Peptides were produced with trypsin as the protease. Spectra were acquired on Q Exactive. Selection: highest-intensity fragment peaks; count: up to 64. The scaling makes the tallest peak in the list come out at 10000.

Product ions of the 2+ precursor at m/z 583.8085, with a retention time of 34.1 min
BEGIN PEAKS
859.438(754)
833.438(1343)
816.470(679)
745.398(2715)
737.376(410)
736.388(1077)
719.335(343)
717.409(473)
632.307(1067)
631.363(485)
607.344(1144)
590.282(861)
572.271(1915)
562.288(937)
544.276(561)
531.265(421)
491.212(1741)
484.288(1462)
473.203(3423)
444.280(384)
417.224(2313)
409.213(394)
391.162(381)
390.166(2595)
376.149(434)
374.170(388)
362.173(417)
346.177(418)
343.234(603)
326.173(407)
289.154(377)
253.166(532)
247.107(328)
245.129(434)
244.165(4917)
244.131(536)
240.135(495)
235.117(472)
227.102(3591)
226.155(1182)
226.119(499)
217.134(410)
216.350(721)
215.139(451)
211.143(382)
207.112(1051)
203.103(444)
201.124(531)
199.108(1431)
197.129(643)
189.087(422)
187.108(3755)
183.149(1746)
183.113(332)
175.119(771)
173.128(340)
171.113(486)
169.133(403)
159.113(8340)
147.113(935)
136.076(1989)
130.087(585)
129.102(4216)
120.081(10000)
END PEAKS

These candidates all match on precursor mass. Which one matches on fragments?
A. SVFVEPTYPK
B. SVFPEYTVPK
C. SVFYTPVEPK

B fits best.

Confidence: 99%
Peak assignments: 120.081 -> imm F, 129.102 -> y1-H2O, 130.087 -> y1-NH3, 136.076 -> imm Y, 147.113 -> y1, 159.113 -> a2, 169.133 -> VP-CO internal, 173.128 -> TV-CO internal, 183.113 -> TV-H2O internal, 187.108 -> b2, 197.129 -> VP internal, 199.108 -> PE-CO internal, 201.124 -> TV internal, 217.134 -> FP-CO internal, 226.155 -> y2-H2O, 227.102 -> PE internal, 244.165 -> y2, 245.129 -> FP internal, 343.234 -> y3, 374.170 -> FPE internal, 390.166 -> PEY internal, 417.224 -> y7²⁺, 444.280 -> y4, 491.212 -> PEYT internal, 590.282 -> PEYTV internal, 607.344 -> y5, 736.388 -> y6, 833.438 -> y7